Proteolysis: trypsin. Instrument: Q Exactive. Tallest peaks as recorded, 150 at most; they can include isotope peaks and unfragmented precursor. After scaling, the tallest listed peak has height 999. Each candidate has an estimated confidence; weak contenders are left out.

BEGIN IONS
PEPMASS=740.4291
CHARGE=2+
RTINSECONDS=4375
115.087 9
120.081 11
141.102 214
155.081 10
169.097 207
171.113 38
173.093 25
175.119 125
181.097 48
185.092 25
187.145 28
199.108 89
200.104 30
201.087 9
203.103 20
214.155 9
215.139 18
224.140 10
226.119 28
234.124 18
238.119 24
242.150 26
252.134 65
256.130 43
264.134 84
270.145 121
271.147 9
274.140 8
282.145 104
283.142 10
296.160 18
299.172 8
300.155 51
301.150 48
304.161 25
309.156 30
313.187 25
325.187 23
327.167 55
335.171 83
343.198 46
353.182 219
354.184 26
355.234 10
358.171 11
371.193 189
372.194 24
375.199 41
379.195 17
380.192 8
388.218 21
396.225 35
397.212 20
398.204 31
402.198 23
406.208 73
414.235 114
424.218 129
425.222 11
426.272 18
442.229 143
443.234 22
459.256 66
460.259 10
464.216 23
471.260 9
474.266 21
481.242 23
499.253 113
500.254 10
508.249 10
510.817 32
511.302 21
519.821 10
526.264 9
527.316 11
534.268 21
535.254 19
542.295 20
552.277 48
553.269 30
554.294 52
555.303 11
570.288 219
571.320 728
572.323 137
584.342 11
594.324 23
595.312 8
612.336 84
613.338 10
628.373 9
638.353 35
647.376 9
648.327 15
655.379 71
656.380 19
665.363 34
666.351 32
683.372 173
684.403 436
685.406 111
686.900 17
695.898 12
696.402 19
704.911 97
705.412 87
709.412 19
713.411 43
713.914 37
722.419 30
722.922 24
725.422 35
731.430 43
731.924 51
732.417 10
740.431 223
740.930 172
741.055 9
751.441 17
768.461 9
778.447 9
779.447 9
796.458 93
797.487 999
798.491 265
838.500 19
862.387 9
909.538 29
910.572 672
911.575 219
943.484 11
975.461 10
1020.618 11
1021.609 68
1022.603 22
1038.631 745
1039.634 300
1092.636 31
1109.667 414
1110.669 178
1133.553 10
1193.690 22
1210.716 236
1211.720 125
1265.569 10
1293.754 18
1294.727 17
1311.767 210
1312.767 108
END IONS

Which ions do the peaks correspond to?
mz,ion
175.119,y1
304.161,y2
375.199,y3
474.266,y4
571.320,y5
684.403,y6
797.487,y7
910.572,y8
1038.631,y9
519.821,y9++
1109.667,y10
1210.716,y11
1311.767,y12
704.911,y13++
169.097,b2
270.145,b3
371.193,b4
442.229,b5
570.288,b6
683.372,b7
796.458,b8
909.538,b9
358.171,y3-NH3
554.294,y5-NH3
1020.618,y9-H2O
1021.609,y9-NH3
510.817,y9-H2O++
511.302,y9-NH3++
1092.636,y10-NH3
1193.690,y11-NH3
1293.754,y12-H2O
1294.727,y12-NH3
647.376,y12-H2O++
696.402,y13-NH3++
252.134,b3-H2O
353.182,b4-H2O
424.218,b5-H2O
552.277,b6-H2O
665.363,b7-H2O
666.351,b7-NH3
778.447,b8-H2O
141.102,a2
242.150,a3
343.198,a4
414.235,a5
542.295,a6
655.379,a7
768.461,a8
731.430,precursor-H2O++
731.924,precursor-NH3++
740.431,precursor++
155.081,TA-H2O internal
171.113,VA internal
173.093,TA internal
181.097,PT-H2O internal
185.092,TT-H2O internal
199.108,PT internal
200.104,AQ internal
201.087,AE internal
203.103,TT internal
256.130,TTA-H2O internal
274.140,TTA internal
282.145,PTT-H2O internal
283.142,TAQ-H2O internal
300.155,PTT internal
301.150,TAQ internal
313.187,AQI internal
355.234,QII internal
397.212,PVAE internal
402.198,TTAQ internal
426.272,AQII internal
499.253,PTTAQ internal
612.336,PTTAQI internal
271.147,b3 isotope
354.184,b4-H2O isotope
372.194,b4 isotope
425.222,b5-H2O isotope
443.234,b5 isotope
500.254,PTTAQ internal isotope
555.303,y5-NH3 isotope
572.323,y5 isotope
613.338,PTTAQI internal isotope
656.380,a7 isotope
685.406,y6 isotope
705.412,y13++ isotope
740.930,precursor++ isotope
798.491,y7 isotope
911.575,y8 isotope
1022.603,y9-NH3 isotope
1039.634,y9 isotope
1110.669,y10 isotope
1211.720,y11 isotope
1312.767,y12 isotope

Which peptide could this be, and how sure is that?
APTTAQIIIPVAER
Reliability: 99%

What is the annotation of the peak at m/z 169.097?
You are looking at b2 at m/z 169.097, which corresponds to the first 2 residues (AP), charge 1+.

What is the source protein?
Energy-dependent translational throttle protein EttA (ettA, A0A9W6LTB8, Methylocystis echinoides), residues 300 to 313.

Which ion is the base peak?
What appears at m/z 797.487 is y7, namely the last 7 residues (IIPVAER), charge 1+.